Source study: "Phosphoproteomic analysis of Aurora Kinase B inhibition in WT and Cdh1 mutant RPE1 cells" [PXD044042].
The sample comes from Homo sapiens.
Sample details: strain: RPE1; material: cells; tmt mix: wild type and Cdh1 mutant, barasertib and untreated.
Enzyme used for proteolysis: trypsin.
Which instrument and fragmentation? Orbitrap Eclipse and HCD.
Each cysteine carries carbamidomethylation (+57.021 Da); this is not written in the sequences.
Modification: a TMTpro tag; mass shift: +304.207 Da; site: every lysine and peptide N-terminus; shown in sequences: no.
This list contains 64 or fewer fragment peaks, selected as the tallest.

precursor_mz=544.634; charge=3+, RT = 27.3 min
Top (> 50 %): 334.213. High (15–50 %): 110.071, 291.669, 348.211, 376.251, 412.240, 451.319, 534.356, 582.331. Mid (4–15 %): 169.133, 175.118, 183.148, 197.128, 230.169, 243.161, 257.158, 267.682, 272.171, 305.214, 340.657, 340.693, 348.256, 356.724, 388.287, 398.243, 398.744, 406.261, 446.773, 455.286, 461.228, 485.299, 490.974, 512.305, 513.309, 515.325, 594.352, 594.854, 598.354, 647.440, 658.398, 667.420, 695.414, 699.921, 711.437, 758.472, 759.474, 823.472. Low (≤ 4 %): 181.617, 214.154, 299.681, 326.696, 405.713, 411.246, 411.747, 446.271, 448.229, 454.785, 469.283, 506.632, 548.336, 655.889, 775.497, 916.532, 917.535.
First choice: AHS[Phospho]IQIM[Oxidation]K
ID confidence: very high, 99%
Modified residues: phosphorylation on S3 and oxidation on M7
Chemical formula: C56[13C]14H121N14[15N]4O21PS
Intensity explained: 53%
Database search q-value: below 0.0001
Residues whose order the peaks leave open: I4-Q5
Fragment matches: [(110.071, "immonium H"), (257.158, "b2++"), (267.682, "y2-CH4SO++"), (291.669, "b3-H3PO4++"), (299.681, "y2++"), (305.214, "whole tag"), (340.657, "b3++"), (348.211, "b4-H3PO4++"), (348.256, "a1"), (376.251, "b1"), (412.240, "b5-H3PO4++"), (451.319, "y1"), (461.228, "b5++"), (513.309, "b2"), (534.356, "y2-CH4SO"), (582.331, "b3-H3PO4"), (598.354, "y2"), (647.440, "y3-CH4SO"), (695.414, "b4-H3PO4"), (711.437, "y3"), (775.497, "y4-CH4SO"), (823.472, "b5-H3PO4")]